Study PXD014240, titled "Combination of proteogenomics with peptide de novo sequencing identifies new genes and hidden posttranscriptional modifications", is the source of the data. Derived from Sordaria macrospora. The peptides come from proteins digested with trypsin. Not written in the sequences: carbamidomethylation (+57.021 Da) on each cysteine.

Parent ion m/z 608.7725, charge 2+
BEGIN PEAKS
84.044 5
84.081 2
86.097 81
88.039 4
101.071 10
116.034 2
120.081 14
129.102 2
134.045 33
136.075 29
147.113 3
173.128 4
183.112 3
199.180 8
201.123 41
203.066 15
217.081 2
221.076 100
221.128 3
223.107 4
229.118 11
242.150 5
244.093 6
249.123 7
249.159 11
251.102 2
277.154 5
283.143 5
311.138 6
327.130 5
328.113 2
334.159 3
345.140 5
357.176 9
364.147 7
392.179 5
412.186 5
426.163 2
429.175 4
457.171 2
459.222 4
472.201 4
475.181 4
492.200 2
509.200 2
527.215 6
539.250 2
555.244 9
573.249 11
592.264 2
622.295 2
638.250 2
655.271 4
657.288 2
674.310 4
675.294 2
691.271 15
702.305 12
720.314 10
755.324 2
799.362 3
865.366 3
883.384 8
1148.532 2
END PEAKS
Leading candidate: DLQDTFYISD
Confidence: 99%
Mods: none; Elemental formula: C54H77N11O21; Calculated monoisotopic mass: 1215.5295 Da; Precursor error: +0.7 ppm; Share of listed intensity explained: 84%; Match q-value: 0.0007; Protein: Phenylalanine--tRNA ligase alpha subunit (SMACR_09396, A0A8S8ZH54); Location: 278-287; Protein's organism: Sordaria macrospora; Measured neutral mass: 1215.530 Da
Fragment ions:
BEGIN PEAKS
84.044 5 = immonium Q-NH3
84.081 2 = ?
86.097 81 = immonium L/I
88.039 4 = a1
101.071 10 = immonium Q
116.034 2 = y1-H2O
120.081 14 = immonium F
129.102 2 = ?
134.045 33 = y1
136.075 29 = immonium Y
147.113 3 = ?
173.128 4 = ?
183.112 3 = ?
199.180 8 = ?
201.123 41 = a2
203.066 15 = y2-H2O
217.081 2 = internal DT
221.076 100 = y2
221.128 3 = internal TF-CO
223.107 4 = ?
229.118 11 = b2
242.150 5 = internal LQ
244.093 6 = internal QD
249.123 7 = internal TF
249.159 11 = internal YI-CO
251.102 2 = ?
277.154 5 = internal YI
283.143 5 = internal FY-CO
311.138 6 = internal FY
327.130 5 = internal QDT-H2O
328.113 2 = ?
334.159 3 = y3
345.140 5 = internal QDT
357.176 9 = b3
364.147 7 = internal DTF
392.179 5 = ?
412.186 5 = internal TFY
426.163 2 = ?
429.175 4 = ?
457.171 2 = ?
459.222 4 = ?
472.201 4 = b4
475.181 4 = ?
492.200 2 = ?
509.200 2 = ?
527.215 6 = internal DTFY
539.250 2 = ?
555.244 9 = b5-H2O
573.249 11 = b5
592.264 2 = ?
622.295 2 = ?
638.250 2 = ?
655.271 4 = ?
657.288 2 = ?
674.310 4 = ?
675.294 2 = ?
691.271 15 = ?
702.305 12 = b6-H2O
720.314 10 = b6
755.324 2 = ?
799.362 3 = ?
865.366 3 = b7-H2O
883.384 8 = b7
1148.532 2 = ?
END PEAKS